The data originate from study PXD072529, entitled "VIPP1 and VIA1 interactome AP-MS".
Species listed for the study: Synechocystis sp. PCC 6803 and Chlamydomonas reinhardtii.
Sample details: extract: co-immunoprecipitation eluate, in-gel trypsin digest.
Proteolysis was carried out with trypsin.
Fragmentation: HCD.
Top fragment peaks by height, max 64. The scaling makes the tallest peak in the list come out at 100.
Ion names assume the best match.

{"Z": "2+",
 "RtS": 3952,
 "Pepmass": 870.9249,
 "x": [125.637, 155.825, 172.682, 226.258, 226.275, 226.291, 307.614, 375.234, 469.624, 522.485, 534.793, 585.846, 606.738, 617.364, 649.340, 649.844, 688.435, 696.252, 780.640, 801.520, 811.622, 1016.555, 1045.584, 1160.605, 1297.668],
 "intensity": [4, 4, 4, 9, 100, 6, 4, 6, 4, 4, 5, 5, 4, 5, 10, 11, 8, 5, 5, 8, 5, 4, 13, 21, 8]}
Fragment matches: 375.234 y3+ | 688.435 y6+ | 801.520 y7+ | 1045.584 y9+ | 1160.605 y10+ | 1297.668 y11+ | 649.340 y11++ | 696.252 b7+ | 649.844 y11++ 13C
Sequences that fit:
1) AEGDAHDEDISIITVR - probable, 90%
Mods: none
Chemical formula: C72H117N21O29
Theoretical neutral mass: 1739.8326 Da
Mass error: +1.5 ppm
Matched intensity: 34%
Cleavages seen: 6 of 15
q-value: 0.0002
Species: Chlamydomonas reinhardtii
Observed mass: 1739.835 Da